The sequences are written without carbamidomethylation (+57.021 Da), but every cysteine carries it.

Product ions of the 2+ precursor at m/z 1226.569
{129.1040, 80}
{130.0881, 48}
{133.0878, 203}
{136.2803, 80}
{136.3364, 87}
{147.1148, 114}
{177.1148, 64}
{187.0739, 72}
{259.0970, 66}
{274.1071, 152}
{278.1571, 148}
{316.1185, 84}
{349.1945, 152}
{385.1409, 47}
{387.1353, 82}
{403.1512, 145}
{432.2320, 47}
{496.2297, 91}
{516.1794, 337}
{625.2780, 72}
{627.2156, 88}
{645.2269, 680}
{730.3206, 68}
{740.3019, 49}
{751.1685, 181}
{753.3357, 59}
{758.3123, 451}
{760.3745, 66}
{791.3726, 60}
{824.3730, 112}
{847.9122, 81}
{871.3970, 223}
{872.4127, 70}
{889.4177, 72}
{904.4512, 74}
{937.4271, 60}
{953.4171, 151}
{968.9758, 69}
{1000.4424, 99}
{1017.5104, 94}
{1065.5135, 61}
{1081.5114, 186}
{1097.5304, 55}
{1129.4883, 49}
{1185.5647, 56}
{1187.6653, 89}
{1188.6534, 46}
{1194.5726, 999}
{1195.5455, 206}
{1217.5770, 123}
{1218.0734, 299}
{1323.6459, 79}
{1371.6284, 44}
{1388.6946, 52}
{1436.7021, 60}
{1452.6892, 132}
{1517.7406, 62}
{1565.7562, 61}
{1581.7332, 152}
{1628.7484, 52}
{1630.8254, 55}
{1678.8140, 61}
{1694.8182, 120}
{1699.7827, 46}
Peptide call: [Gln->pyro-Glu]-QMSGEEILEEEIKEAQEM[Oxidation]AMK (prob. 99%)
Modified residues: cyclisation to pyroglutamate on the N-terminus and oxidation on M18 | Explained intensity: 77% | Backbone bonds with an ion: 16 of 20 | Neutral mass: 2451.123 Da | Order not shown by the fragments: Q1-G4, E11-I12
Peak assignments: y(1) = 147.11; y(2) = 278.16; y(3) = 349.19; y(4) = 496.23; y(5) = 625.28; y(6) = 753.34; y(7) = 824.37; y(8) = 953.42; y(9) = 1081.51; y(11) = 1323.65; y(12) = 1452.69; y(13) = 1581.73; y(13)^2+ = 791.37; y(14) = 1694.82; y(14)^2+ = 847.91; y(15)^2+ = 904.45; y(16)^2+ = 968.98; b(4) = 387.14; b(5) = 516.18; b(6) = 645.23; b(7) = 758.31; b(8) = 871.40; b(9) = 1000.44; b(10) = 1129.49; b(12) = 1371.63; b(14) = 1628.75; b(15) = 1699.78; y(1)-H2O = 129.10; y(1)-NH3 = 130.09; y(4)-CH4SO = 432.23; y(7)-CH4SO = 760.37; y(8)-CH4SO = 889.42; y(9)-CH4SO = 1017.51; y(12)-CH4SO = 1388.69; y(13)-CH4SO = 1517.74; y(14)-CH4SO = 1630.83; b(6)-H2O = 627.22; b(7)-H2O = 740.30; a(7) = 730.32; precursor-CH4SO^2+ = 1194.57; GE internal = 187.07; EE internal = 259.10; SGE internal = 274.11; GEE internal = 316.12; SGEE internal = 403.15

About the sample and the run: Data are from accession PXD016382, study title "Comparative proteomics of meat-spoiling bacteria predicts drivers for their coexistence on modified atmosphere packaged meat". Conditions of this sample: material: bacterial cells; medium: meat simulation medium; time: exponential growth phase. Digested with trypsin. Acquisition details: instrument Q Exactive HF-X, fragmentation HCD.